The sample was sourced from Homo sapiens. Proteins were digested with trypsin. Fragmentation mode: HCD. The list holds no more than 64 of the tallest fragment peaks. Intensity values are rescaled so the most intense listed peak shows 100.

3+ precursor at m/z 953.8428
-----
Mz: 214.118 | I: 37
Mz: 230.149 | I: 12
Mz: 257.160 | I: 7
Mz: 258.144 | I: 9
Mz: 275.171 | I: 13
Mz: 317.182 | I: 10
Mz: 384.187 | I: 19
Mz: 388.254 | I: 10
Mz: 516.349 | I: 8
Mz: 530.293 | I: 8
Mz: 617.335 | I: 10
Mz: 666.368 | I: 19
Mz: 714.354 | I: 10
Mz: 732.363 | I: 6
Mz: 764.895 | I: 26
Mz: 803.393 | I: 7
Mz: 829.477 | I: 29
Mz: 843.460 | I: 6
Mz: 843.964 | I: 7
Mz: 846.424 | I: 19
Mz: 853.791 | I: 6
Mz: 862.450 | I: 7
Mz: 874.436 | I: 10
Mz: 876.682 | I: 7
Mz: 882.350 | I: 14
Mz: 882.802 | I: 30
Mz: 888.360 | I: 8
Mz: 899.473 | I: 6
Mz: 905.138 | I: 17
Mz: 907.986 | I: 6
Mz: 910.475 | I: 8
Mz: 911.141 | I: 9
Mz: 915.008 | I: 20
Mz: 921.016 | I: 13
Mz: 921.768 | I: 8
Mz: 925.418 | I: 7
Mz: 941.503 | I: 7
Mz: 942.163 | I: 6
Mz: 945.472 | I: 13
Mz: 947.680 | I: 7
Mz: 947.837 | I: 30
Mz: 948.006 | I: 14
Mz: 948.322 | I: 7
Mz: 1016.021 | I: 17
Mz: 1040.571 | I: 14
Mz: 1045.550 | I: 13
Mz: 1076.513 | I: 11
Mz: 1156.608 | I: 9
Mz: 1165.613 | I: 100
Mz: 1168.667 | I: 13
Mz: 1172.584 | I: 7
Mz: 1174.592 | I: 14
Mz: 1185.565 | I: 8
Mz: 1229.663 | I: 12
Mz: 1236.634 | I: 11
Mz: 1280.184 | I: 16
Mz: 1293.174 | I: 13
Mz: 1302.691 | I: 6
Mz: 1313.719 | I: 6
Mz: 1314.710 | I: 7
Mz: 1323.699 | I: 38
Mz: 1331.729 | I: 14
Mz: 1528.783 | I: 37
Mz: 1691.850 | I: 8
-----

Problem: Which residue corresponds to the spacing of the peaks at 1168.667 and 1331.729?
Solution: With a residue mass of 163.063, tyrosine (Y) matches the gap of 163.062.

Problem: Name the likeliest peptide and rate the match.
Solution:
- NVSTKPSNIVKYPEKESEPSEKIQK (confident, 99%)

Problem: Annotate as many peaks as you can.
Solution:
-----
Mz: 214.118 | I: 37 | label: b2+
Mz: 230.149 | I: 12 | label: internal-TK
Mz: 257.160 | I: 7 | label: y2-H2O+
Mz: 258.144 | I: 9 | label: y2-NH3+
Mz: 275.171 | I: 13 | label: y2+
Mz: 317.182 | I: 10 | label: internal-STK
Mz: 384.187 | I: 19 | label: b4-H2O+
Mz: 388.254 | I: 10 | label: y3+
Mz: 516.349 | I: 8 | label: y4+
Mz: 530.293 | I: 8 | label: b5+
Mz: 617.335 | I: 10 | label: ?
Mz: 666.368 | I: 19 | label: b12++
Mz: 714.354 | I: 10 | label: ?
Mz: 732.363 | I: 6 | label: ?
Mz: 764.895 | I: 26 | label: y13++
Mz: 803.393 | I: 7 | label: ?
Mz: 829.477 | I: 29 | label: y7+
Mz: 843.460 | I: 6 | label: b15++
Mz: 843.964 | I: 7 | label: b15++ isotope
Mz: 846.424 | I: 19 | label: y14++
Mz: 853.791 | I: 6 | label: y22+++
Mz: 862.450 | I: 7 | label: ?
Mz: 874.436 | I: 10 | label: ?
Mz: 876.682 | I: 7 | label: ?
Mz: 882.350 | I: 14 | label: ?
Mz: 882.802 | I: 30 | label: y23+++
Mz: 888.360 | I: 8 | label: ?
Mz: 899.473 | I: 6 | label: b16-NH3++
Mz: 905.138 | I: 17 | label: ?
Mz: 907.986 | I: 6 | label: b16++
Mz: 910.475 | I: 8 | label: y15++
Mz: 911.141 | I: 9 | label: ?
Mz: 915.008 | I: 20 | label: ?
Mz: 921.016 | I: 13 | label: ?
Mz: 921.768 | I: 8 | label: ?
Mz: 925.418 | I: 7 | label: ?
Mz: 941.503 | I: 7 | label: b9+
Mz: 942.163 | I: 6 | label: ?
Mz: 945.472 | I: 13 | label: ?
Mz: 947.680 | I: 7 | label: ?
Mz: 947.837 | I: 30 | label: p-H2O+++
Mz: 948.006 | I: 14 | label: ?
Mz: 948.322 | I: 7 | label: ?
Mz: 1016.021 | I: 17 | label: b18++
Mz: 1040.571 | I: 14 | label: b10+
Mz: 1045.550 | I: 13 | label: y9+
Mz: 1076.513 | I: 11 | label: ?
Mz: 1156.608 | I: 9 | label: y20-H2O++
Mz: 1165.613 | I: 100 | label: y20++
Mz: 1168.667 | I: 13 | label: b11+
Mz: 1172.584 | I: 7 | label: b21++
Mz: 1174.592 | I: 14 | label: y10+
Mz: 1185.565 | I: 8 | label: ?
Mz: 1229.663 | I: 12 | label: y21++
Mz: 1236.634 | I: 11 | label: b22++
Mz: 1280.184 | I: 16 | label: y22++
Mz: 1293.174 | I: 13 | label: b23++
Mz: 1302.691 | I: 6 | label: y11+
Mz: 1313.719 | I: 6 | label: b12-H2O+
Mz: 1314.710 | I: 7 | label: b12-NH3+
Mz: 1323.699 | I: 38 | label: y23++
Mz: 1331.729 | I: 14 | label: b12+
Mz: 1528.783 | I: 37 | label: y13+
Mz: 1691.850 | I: 8 | label: y14+
-----